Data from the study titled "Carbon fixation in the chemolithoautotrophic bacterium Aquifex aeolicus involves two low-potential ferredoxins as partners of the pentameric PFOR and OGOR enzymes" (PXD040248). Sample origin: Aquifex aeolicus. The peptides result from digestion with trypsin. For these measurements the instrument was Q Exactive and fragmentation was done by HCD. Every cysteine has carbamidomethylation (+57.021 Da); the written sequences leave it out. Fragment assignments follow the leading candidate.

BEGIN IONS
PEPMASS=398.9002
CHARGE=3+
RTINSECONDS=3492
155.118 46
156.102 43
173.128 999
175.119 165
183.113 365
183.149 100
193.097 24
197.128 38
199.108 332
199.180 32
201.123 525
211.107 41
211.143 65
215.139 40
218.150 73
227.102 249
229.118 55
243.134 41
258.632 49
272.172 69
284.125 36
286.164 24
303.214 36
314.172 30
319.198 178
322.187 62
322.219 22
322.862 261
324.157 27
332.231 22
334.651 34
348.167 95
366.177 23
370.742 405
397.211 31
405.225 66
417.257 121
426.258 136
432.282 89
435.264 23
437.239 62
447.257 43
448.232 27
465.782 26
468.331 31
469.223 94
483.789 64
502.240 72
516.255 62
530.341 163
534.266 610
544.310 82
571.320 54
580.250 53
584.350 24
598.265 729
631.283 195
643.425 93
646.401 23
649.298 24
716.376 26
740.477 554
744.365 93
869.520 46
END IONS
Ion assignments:
175.119 → y1
303.214 → y2
417.257 → y3
530.341 → y4
643.425 → y5
322.219 → y5++
740.477 → y6
370.742 → y6++
869.520 → y7
435.264 → y7++
483.789 → y8++
322.862 → y8+++
229.118 → b2
426.258 → y7-H2O++
211.107 → b2-H2O
201.123 → a2
324.157 → int PEP
437.239 → int PEPL
Interpretation: EVPEPLLNKR
Posterior probability: 0.99
Other candidates: none
Elemental formula: C53H91N15O16 | Error: +1.6 ppm | Matched intensity: 34% | From protein: ATP-dependent Clp protease (clpC, O67325) | Position in protein: 222-231 | Order not shown by the fragments: E1-V2
Another precursor seems to contribute: EVHPGELITAK/3 at m/z 398.56, with y2 218.150, y3 319.198, b3 366.177, y4 432.282, b6 649.298